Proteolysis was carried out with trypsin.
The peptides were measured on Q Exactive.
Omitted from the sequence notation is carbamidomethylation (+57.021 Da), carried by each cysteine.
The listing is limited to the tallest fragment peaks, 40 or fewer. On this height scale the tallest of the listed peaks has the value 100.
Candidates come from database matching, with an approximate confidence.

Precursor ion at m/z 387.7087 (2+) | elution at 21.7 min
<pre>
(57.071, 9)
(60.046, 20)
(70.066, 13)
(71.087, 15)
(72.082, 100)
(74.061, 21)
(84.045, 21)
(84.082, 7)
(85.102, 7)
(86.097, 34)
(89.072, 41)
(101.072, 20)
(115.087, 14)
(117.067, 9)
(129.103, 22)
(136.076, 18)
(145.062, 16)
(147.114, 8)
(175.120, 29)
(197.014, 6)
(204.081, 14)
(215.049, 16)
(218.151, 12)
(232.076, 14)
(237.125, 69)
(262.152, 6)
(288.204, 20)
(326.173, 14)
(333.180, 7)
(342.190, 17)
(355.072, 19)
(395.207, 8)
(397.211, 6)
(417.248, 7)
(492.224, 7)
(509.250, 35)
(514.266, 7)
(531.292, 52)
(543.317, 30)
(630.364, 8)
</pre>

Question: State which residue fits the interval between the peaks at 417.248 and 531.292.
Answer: gap=114.044; residue=asparagine (N); residue mass=114.043

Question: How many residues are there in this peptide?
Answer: 7 residues long.

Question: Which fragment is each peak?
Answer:
175.120: y1 +R
288.204: y2 +I
417.248: y3 +E
531.292: y4 +N
630.364: y5 +V
145.062: b2 +SG
514.266: y4-17
60.046: a1
117.067: a2
72.082: imm(V)
84.045: imm(E-18)
86.097: imm(L/I)

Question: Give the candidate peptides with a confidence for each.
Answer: SGVNEIR
Confidence: 99%